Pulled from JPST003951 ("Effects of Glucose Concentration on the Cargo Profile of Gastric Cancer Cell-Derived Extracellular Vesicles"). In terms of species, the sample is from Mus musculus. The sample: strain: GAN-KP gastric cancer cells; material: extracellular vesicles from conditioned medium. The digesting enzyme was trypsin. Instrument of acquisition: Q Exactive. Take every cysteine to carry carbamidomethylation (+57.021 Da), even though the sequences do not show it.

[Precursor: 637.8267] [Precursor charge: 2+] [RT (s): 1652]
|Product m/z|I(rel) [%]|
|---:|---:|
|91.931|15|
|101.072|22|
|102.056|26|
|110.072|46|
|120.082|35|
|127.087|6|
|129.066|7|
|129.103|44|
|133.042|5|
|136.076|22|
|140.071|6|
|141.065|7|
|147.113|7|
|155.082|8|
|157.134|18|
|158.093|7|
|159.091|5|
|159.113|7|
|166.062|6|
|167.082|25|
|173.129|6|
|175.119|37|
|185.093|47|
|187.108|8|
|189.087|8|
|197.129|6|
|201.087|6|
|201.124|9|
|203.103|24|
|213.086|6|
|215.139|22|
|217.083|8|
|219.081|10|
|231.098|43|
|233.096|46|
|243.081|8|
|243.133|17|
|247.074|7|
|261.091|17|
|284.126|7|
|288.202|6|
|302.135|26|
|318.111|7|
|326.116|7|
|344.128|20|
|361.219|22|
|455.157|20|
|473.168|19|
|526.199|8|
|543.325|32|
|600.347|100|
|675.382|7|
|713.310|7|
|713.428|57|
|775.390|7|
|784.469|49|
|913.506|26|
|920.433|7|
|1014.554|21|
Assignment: EMTEALGPGTIR
Conf.: 99%
PTMs: none; Formula: C53H91N15O19S; Calculated mass: 1273.6336 Da; Precursor mass error: +4.1 ppm; Share of listed intensity explained: 56%; Species: Mus musculus; Order taken from the database: E1-M2, P8-T10
Matched peaks:
* 600.347 = y6+
* 713.428 = y7+
* 784.469 = y8+
* 233.096 = a2+
* 231.098 = int. TE
* 175.119 = y1+
* 543.325 = y5+
* 102.056 = a1+
* 302.135 = int. TEA
* 913.506 = y9+
* 203.103 = int. TE-CO
* 215.139 = int. TI
* 1014.554 = y10+
* 344.128 = b3-H2O+
* 473.168 = b4-H2O+
* 261.091 = b2+
* 155.082 = int. GP
* 243.081 = b2-H2O+
* 158.093 = y1-NH3+
* 284.126 = int. TEA-H2O
* 127.087 = int. GP-CO
* 213.086 = int. TE-H2O
* 197.129 = int. TI-H2O
* 201.087 = int. EA
* 288.202 = y2+